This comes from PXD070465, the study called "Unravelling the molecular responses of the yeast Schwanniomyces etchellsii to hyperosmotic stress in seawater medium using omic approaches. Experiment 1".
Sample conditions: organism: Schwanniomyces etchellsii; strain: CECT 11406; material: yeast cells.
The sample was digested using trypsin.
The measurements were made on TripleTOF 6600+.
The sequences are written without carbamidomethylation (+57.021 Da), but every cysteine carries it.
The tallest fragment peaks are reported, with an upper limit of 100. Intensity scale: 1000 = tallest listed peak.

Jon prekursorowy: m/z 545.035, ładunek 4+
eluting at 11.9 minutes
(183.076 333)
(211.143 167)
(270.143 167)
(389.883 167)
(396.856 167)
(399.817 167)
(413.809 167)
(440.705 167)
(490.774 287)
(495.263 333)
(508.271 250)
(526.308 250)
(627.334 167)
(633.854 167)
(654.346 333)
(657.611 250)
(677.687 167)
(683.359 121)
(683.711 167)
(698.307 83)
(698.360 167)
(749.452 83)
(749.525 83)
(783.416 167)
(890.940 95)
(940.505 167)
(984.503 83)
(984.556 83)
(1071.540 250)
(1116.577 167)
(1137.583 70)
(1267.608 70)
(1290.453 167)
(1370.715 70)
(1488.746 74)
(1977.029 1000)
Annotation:
183.076: b2-H2O
211.143: PI internal
270.143: a3
526.308: y4
627.334: y15+++
654.346: y5
677.687: b17+++
683.359: y17+++
698.360: y11++
890.940: b15++
940.505: y15++
1267.608: y10
1977.029: y16
What it could be:
* [Acetyl]-SAPINKEKVQEQEQEIHK | almost certain
Modifications: acetylation on the N-terminus; Molecular formula: C93H153N27O33; Bonds covered: 9 of 17; Measured neutral mass: 2176.111 Da; Residues whose order the peaks leave open: I4-E7, V9-E13, I16-H17